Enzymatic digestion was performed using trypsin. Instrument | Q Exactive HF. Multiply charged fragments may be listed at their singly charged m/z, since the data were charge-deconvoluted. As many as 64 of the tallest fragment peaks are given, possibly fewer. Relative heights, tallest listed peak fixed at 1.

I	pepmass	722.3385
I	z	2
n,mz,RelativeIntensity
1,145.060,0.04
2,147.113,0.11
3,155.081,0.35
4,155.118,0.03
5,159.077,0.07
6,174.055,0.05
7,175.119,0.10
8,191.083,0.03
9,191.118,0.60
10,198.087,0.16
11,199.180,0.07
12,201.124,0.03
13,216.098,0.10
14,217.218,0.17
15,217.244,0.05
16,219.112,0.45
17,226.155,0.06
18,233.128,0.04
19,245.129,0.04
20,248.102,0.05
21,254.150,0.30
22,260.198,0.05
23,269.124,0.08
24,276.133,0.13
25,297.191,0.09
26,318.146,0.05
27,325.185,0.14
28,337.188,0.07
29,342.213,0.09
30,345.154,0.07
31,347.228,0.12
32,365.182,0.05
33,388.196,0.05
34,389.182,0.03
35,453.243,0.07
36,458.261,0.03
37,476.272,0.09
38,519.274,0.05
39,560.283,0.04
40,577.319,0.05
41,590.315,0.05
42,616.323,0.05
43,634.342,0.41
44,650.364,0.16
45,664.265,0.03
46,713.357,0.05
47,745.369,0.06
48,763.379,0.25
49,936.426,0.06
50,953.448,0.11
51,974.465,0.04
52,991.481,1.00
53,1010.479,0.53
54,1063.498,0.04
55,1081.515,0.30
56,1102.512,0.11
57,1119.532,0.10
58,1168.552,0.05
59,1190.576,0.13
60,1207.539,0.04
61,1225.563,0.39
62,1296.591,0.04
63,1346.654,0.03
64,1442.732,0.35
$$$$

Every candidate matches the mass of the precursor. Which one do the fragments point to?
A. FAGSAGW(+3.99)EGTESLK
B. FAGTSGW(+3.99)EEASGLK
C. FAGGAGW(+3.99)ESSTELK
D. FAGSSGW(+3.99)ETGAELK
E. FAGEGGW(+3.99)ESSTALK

A, namely FAGSAGW(+3.99)EGTESLK. Series b and y, matched ions: 15 for A, 7 for B, 8 for C, 8 for D and 7 for E.

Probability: 90%
Peak annotations:
y1: 147.11
y2: 260.20
y3: 347.23
y4: 476.27
y5: 577.32
y6: 634.34
y7: 763.38
y8: 953.45
y9: 1010.48
y10: 1081.52
y11: 1168.55
y12: 1225.56
y13: 1296.59
b2: 219.11
b3: 276.13
y4-H2O: 458.26
y5-NH3: 560.28
y6-H2O: 616.32
y7-H2O: 745.37
y8-NH3: 936.43
y10-H2O: 1063.50
y12-H2O: 1207.54
b4-H2O: 345.15
a2: 191.12
int(GS): 145.06
int(SA): 159.08
int(AGS-H2O): 198.09
int(SL): 201.12
int(AGS): 216.10
int(GW(+3.99)): 248.10